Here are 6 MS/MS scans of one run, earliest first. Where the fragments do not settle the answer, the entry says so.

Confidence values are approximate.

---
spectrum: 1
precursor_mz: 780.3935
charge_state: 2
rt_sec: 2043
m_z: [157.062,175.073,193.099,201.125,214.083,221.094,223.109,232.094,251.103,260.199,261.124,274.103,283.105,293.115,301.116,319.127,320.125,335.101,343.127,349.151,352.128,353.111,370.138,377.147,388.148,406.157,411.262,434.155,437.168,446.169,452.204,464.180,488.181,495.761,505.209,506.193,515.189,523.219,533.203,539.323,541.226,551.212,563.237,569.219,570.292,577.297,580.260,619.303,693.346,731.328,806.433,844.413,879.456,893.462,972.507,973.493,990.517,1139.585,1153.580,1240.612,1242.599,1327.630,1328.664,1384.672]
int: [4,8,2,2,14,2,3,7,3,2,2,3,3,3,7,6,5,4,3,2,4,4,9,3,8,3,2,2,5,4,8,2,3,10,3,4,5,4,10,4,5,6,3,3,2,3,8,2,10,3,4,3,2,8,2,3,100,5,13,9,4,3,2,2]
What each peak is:
619.303 y5
879.456 y7 +FI
1139.585 y9 +PY
570.292 y9^2+
221.094 b2 +GY
193.099 a2
Top hit: GYLSPYFITNAE[+57.0215]K
Certainty: 30%
Alternative assignments: something else (prob. 70%)
Measured neutral mass: 1558.772 Da

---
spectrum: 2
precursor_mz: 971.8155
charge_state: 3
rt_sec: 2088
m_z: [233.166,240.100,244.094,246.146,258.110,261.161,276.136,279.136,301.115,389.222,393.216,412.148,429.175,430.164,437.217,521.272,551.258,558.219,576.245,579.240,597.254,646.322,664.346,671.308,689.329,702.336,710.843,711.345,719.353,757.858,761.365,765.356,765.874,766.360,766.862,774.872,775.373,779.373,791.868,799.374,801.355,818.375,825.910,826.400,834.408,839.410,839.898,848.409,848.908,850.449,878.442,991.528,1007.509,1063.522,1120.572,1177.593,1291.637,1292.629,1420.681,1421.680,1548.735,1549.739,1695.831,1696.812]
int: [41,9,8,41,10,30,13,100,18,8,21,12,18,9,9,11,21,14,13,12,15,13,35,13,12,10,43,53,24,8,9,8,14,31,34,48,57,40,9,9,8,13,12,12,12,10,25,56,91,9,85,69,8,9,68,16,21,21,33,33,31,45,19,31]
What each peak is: none
Top hit: no confident match
Measured neutral mass: 2912.425 Da

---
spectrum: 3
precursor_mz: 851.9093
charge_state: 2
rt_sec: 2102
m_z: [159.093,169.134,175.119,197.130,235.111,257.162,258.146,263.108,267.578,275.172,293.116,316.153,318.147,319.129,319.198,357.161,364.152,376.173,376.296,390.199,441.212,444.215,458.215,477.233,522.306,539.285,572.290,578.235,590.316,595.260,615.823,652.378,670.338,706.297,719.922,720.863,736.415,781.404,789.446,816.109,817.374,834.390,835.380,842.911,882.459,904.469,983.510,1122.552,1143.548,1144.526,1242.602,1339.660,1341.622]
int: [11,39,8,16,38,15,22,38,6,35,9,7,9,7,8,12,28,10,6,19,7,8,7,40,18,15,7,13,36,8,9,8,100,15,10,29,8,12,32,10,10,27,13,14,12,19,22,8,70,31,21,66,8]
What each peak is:
319.198 y3 +TAK
539.285 y5 +GY
652.378 y6 +L
781.404 y7 +E
882.459 y8 +T
983.510 y9 +T
1143.548 y10 +C[+57.0215]
1242.602 y11 +V
1339.660 y12 +P
670.338 y12^2+
720.863 y13^2+ +T
263.108 b2 +N[+0.9840]F
364.152 b3 +T
235.111 a2
842.911 precursor-H2O^2+
169.134 internal PV-CO
197.130 internal PV
357.161 internal PVC[+57.0215]
Top hit: N[+0.9840]FTPVC[+57.0215]TTELGYTAK
Certainty: 90%
Formula: C75H115N17O26S
Protein match: Alkyl hydroperoxide reductase subunit AhpC (Peroxiredoxin) (SAMN05444581_10852, A0A1I3ZMN5)
Measured neutral mass: 1701.804 Da

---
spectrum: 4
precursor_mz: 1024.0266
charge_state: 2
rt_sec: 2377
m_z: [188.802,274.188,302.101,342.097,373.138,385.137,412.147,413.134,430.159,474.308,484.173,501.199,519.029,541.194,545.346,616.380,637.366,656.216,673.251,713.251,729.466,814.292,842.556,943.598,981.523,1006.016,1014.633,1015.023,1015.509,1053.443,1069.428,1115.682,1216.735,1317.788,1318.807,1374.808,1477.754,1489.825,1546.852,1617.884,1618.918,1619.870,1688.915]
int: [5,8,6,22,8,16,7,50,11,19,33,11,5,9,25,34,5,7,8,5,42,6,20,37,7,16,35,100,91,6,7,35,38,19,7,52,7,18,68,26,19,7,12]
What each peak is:
274.188 y2 +VR
474.308 y4 +SI
545.346 y5 +A
616.380 y6 +A
729.466 y7 +L
842.556 y8 +I
943.598 y9 +T
1014.633 y10 +A
1115.682 y11 +T
1216.735 y12 +T
1317.788 y13 +T
1374.808 y14 +G
1489.825 y15 +D
1546.852 y16 +G
1617.884 y17 +A
1688.915 y18 +A
430.159 b4
501.199 b5 +A
673.251 b7 +GD
342.097 b3-NH3
412.147 b4-H2O
413.134 b4-NH3
484.173 b5-NH3
541.194 b6-NH3
656.216 b7-NH3
713.251 b8-NH3
814.292 b9-NH3
1015.023 precursor-H2O^2+
1015.509 precursor-NH3^2+
302.101 internal N[+0.9840]DA
373.138 internal N[+0.9840]DAA
Top hit: QN[+0.9840]DAAGDGTTTATILAASIVR
Certainty: 99%
Formula: C84H143N25O34
Protein match: Chaperonin GroEL (groEL, A0A1I3WV62)
Measured neutral mass: 2046.039 Da

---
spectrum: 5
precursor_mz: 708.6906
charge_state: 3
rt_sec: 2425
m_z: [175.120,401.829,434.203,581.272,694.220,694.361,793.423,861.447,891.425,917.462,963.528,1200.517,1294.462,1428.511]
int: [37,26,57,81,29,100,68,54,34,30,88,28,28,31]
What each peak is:
175.120 y1 +R
434.203 y4 +GSD
581.272 y5 +F
694.361 y6 +I
793.423 y7 +V
963.528 y9 +GI
1200.517 b12-NH3
Top hit: GM[+15.9949]ALNLESDNVGIVIFGSDR picked at isotope +1
Certainty: 90%
Formula: C90H147N25O32S
Protein match: ATP synthase subunit alpha (atpA, A0A1I4AJJ0)
Measured neutral mass: 2123.050 Da (M+1 peak)

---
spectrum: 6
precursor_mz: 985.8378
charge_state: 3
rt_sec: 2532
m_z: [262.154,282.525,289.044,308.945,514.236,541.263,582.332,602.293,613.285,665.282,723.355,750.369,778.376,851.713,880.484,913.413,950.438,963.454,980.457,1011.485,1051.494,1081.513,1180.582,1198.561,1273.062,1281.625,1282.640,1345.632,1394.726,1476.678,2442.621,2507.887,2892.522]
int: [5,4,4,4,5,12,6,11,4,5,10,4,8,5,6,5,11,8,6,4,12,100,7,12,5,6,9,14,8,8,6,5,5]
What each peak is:
750.369 y6
913.413 y7 +Y
1081.513 y9 +PA
541.263 y9^2+
1180.582 y10 +V
1281.625 y11 +T
1394.726 y12 +I
665.282 b6
778.376 b7 +L
963.454 b9 +GQ
Top hit: ETAEAYLGQPVTQAVITVPAYFNDAQR picked at isotope +3
Certainty: 90%
Formula: C132H202N34O43
Protein match: Chaperone protein DnaK (dnaK, A0A1I3XVD7)
Measured neutral mass: 2954.492 Da (M+3 peak)

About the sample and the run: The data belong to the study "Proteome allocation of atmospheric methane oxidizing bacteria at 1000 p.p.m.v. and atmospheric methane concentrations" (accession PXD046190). The study's record names Methylocystis rosea SV97 and Methylocapsa palsarum. The study asks how atmospheric methane-oxidizing bacteria adjust their proteome to grow on air. Filter cultures of three strains (Methylocapsa gorgona MG08, Methylocystis rosea SV97, Methylocapsa palsarum NE2) were grown on air (~1.9 p.p.m.v. CH4) for seven months or on ~1000 p.p.m.v. CH4 in air for two weeks. Their proteomes were compared by label-free LC-MS/MS. The proteins underwent trypsin digestion. Mass spectrometer Orbitrap Exploris 480, fragmentation HCD.